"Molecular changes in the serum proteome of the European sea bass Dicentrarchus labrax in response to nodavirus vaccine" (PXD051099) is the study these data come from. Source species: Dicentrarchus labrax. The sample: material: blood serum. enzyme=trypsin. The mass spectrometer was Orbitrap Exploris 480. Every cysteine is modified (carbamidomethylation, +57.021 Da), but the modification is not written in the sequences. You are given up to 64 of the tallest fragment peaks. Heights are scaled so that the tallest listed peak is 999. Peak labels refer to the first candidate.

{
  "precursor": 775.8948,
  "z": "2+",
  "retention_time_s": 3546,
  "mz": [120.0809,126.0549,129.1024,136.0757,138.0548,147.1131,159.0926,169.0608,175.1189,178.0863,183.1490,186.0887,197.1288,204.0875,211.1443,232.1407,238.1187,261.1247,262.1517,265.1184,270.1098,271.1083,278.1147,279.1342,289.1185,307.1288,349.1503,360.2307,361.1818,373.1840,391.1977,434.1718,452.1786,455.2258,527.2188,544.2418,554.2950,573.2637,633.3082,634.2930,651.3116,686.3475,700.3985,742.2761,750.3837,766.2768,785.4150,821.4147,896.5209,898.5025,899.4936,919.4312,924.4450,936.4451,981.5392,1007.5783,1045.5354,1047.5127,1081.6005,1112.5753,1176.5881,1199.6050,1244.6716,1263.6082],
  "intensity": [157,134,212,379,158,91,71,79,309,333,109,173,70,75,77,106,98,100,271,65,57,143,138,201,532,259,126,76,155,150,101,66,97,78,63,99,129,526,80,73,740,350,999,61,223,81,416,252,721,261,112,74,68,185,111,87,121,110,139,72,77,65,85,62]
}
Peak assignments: 147.1131 [y1 +K]; 700.3985 [y7]; 896.5209 [y9 +PV]; 1081.6005 [y11 +GQ]; 1244.6716 [y12 +Y]; 307.1288 [b2 +[Acetyl]-YT]; 527.2188 [b4 +YG]; 129.1024 [y1-H2O]; 289.1185 [b2-H2O]; 452.1786 [b3-H2O]; 178.0863 [a1]; 279.1342 [a2]; 349.1503 [int(YGQ)]; 455.2258 [int(PGSVN)]; 554.2950 [int(PGSVNV)]; 136.0757 [immonium Y]
Best candidate: [Acetyl]-YTYGQPVPGSVNVK [strong]
Modified residues: acetylation on the N-terminus
Monoisotopic mass: 1549.7777 Da
Precursor mass error: -1.7 ppm
Matched intensity: 38%
Observed mass: 1549.775 Da
Order not shown by the fragments: Y1-T2, P6-V7, P8-V13